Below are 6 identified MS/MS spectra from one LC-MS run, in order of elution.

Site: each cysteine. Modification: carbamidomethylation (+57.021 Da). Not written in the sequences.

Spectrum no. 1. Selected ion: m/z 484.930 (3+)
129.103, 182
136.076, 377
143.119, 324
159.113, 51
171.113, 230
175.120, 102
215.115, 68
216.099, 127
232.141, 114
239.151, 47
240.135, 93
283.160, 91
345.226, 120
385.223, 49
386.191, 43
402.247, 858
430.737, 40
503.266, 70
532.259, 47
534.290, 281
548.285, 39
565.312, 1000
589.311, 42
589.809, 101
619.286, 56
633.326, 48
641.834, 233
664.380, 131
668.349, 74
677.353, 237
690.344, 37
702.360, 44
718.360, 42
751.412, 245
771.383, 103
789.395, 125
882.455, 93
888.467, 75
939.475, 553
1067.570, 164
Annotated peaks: y1 at 175.12; y2 at 232.14; y3 at 345.23; y4 at 402.25; y5 at 565.31; y5 2+ at 283.16; y6 at 664.38; y7 at 751.41; y8 at 882.46; y9 at 939.48; y10 at 1067.57; y10 2+ at 534.29; y12 2+ at 641.83; y13 2+ at 677.35; b2 at 171.11; b7 at 702.36; b8 at 789.40; b9 at 888.47; y2-NH3 at 215.12; y4-NH3 at 385.22; y5-NH3 at 548.29; y11-H2O 2+ at 589.31; y11-NH3 2+ at 589.81; y12-NH3 2+ at 633.33; y13-H2O 2+ at 668.35; b3-H2O at 240.14; b8-H2O at 771.38; a2 at 143.12; internal-SQ at 216.10; immonium Y at 136.08
Call: VASQKGMSVYGLGR (90%)
Bond coverage: 12 of 13

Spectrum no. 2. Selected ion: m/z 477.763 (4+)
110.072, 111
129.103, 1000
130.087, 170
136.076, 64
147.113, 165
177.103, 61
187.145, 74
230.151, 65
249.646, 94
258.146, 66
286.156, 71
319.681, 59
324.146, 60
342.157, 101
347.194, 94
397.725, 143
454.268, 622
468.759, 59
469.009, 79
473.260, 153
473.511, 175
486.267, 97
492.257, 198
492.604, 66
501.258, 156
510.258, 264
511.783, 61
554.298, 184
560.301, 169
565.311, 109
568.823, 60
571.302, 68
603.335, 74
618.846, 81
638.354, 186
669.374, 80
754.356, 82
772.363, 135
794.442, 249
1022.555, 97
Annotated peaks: y1 at 147.11; y3 at 347.19; y4 at 510.26; y5 at 638.35; y5 2+ at 319.68; y7 at 794.44; y7 2+ at 397.73; y8 2+ at 454.27; y9 at 1022.56; y9 2+ at 511.78; y11 2+ at 618.85; y12 2+ at 669.37; y15 3+ at 560.30; b2 at 230.15; b5 at 571.30; b5 2+ at 286.16; b9 2+ at 501.26; y1-H2O at 129.10; y1-NH3 at 130.09; y2-H2O at 258.15; b9-H2O 2+ at 492.26; parent-H2O 4+ at 473.26; parent-NH3 4+ at 473.51; internal-GFH at 342.16; immonium H at 110.07; immonium Y at 136.08
Call: TKGFHTTIDIGVKYAEK (99%)
Bond coverage: 10 of 16

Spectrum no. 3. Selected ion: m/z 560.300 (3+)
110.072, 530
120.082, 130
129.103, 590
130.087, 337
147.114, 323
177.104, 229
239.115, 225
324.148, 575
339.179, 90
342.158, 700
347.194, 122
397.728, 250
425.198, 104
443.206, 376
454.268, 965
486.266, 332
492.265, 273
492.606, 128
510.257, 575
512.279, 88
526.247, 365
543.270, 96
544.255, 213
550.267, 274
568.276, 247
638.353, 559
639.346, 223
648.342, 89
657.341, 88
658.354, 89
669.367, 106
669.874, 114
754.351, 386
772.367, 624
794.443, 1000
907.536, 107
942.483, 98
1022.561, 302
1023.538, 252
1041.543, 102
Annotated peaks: y1 at 147.11; y3 at 347.19; y4 at 510.26; y5 at 638.35; y7 at 794.44; y7 2+ at 397.73; y8 at 907.54; y8 2+ at 454.27; y9 at 1022.56; y12 2+ at 669.37; b3 at 342.16; b4 at 443.21; b5 at 544.26; b6 at 657.34; b7 at 772.37; b9 at 942.48; b10 at 1041.54; y1-H2O at 129.10; y1-NH3 at 130.09; b3-H2O at 324.15; b4-H2O at 425.20; b5-H2O at 526.25; b7-H2O at 754.35; b10-H2O at 1023.54; a2 at 177.10; internal-HT at 239.12; immonium H at 110.07; immonium F at 120.08; y12 2+ iso1 at 669.87
Call: GFHTTIDIGVKYAEK (99%)
Bond coverage: 11 of 14

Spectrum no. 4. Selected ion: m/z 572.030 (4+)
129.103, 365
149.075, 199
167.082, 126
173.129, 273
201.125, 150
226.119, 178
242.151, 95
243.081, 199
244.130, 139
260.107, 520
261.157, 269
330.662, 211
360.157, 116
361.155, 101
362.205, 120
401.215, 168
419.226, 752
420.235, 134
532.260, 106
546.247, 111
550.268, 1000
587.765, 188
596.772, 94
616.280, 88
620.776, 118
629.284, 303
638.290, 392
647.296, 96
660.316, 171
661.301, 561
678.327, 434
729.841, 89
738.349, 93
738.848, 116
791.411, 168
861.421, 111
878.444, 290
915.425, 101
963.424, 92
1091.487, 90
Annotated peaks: y2 at 261.16; y3 at 362.21; y4 at 419.23; y5 at 550.27; y6 at 678.33; y7 at 791.41; y8 at 878.44; b2 at 260.11; b3 at 361.16; b8 at 963.42; b9 at 1091.49; b9 2+ at 546.25; b10 2+ at 596.77; b11 2+ at 647.30; y1-H2O at 129.10; y2-NH3 at 244.13; y4-H2O at 401.22; y5-H2O at 532.26; y6-H2O at 660.32; y6-NH3 at 661.30; y6-H2O 2+ at 330.66; y8-NH3 at 861.42; b2-NH3 at 243.08; b10-H2O 2+ at 587.77; b11-H2O 2+ at 638.29; b13-H2O 2+ at 738.35; internal-IS-CO at 173.13; internal-IS at 201.13; internal-LQ at 242.15; internal-PFD at 360.16; b13-H2O 2+ iso1 at 738.85
Call: MQTDKPFDQTTISLQMGTNK picked at isotope +1 (90%)
Bond coverage: 13 of 19

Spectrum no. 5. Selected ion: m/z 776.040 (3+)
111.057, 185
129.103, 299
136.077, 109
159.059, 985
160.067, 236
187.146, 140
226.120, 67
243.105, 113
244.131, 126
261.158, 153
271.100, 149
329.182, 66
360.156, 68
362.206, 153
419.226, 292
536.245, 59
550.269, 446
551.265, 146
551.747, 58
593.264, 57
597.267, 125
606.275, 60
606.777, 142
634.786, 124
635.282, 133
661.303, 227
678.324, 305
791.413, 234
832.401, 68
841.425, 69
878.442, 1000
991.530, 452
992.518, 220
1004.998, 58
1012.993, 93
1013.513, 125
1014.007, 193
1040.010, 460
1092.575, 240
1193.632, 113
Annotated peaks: y2 at 261.16; y3 at 362.21; y4 at 419.23; y5 at 550.27; y6 at 678.32; y7 at 791.41; y8 at 878.44; y9 at 991.53; y10 at 1092.58; y11 at 1193.63; y18 2+ at 1012.99; y1-H2O at 129.10; y2-NH3 at 244.13; y6-NH3 at 661.30; y15-NH3 2+ at 832.40; internal-SLQ at 329.18; internal-PFD at 360.16
Call: [Acetyl]-MQTDKPFDQTTISLQMGTNK (99%)
Bond coverage: 11 of 19

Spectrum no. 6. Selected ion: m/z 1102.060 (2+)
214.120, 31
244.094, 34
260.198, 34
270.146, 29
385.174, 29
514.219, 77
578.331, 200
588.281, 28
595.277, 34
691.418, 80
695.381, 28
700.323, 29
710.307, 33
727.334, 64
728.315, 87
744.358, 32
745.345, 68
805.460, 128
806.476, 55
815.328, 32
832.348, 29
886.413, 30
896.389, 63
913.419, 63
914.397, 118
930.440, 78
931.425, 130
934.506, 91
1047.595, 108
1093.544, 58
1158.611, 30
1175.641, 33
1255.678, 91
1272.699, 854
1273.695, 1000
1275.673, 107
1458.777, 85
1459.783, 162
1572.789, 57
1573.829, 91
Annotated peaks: y2 at 260.20; y5 at 578.33; y6 at 691.42; y7 at 805.46; y8 at 934.51; y9 at 1047.60; y10 at 1175.64; y11 at 1272.70; y12 at 1458.78; y13 at 1573.83; b2 at 214.12; b7 at 745.35; b8 at 931.43; y10-NH3 at 1158.61; y11-NH3 at 1255.68; b7-H2O at 727.33; b7-NH3 at 728.32; b8-H2O at 913.42; b8-NH3 at 914.40; parent-NH3 2+ at 1093.54; internal-NE at 244.09; internal-PQLENI at 695.38; y11 iso1 at 1273.70
Call: VNESSLN[Deamidated]WPQLENIGNFIK (95%); else VN[Deamidated]ESSLNWPQLENIGNFIK (5%)
Localization is not certain.
Bond coverage: 11 of 18

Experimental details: The sample is from Homo sapiens. Digestion enzyme: trypsin. Spectra were acquired by HCD fragmentation.